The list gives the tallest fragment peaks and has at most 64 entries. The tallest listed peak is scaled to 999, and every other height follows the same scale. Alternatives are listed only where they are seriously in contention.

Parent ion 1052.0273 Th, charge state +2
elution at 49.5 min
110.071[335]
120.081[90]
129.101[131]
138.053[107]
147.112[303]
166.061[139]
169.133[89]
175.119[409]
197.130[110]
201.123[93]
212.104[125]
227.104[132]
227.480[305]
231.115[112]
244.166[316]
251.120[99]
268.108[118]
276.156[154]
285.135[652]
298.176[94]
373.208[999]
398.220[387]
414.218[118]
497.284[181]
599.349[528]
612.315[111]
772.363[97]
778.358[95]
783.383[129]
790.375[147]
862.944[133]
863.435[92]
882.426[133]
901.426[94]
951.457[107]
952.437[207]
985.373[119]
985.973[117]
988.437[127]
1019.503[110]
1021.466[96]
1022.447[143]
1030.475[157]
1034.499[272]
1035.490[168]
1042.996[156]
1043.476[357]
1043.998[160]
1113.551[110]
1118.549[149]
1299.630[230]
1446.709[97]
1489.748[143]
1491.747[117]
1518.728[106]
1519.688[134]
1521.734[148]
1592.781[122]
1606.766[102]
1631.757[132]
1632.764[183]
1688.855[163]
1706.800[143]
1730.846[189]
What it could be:
- FHLVDGNVSGEFTDLVPEK (prob. 0.99)
Mods: none; Calculated monoisotopic mass: 2102.0320 Da; Error: +3.8 ppm; Share of listed intensity explained: 36%; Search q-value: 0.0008; Protein's organism: Bos taurus; Order not shown by the fragments: F1-H2, G6-N7, V8-L15
Fragment matches:
m/z 373.208: y3
m/z 285.135: b2
m/z 398.220: b3
m/z 110.071: H immonium
m/z 147.112: y1
m/z 1730.846: b16
m/z 1632.764: b15 13C
m/z 497.284: b4
m/z 276.156: y2
m/z 1631.757: b15
m/z 129.101: y1-H2O
m/z 783.383: b7
m/z 1491.747: y14
m/z 612.315: b5
m/z 1606.766: y15
m/z 120.081: F immonium

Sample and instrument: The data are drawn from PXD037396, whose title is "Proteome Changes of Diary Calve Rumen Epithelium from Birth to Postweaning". Taxonomy: Bos taurus. Sample conditions: strain: Holstein; material: rumen epithelium. Enzyme: trypsin. MS2 spectra: HCD, acquired on Q Exactive HF.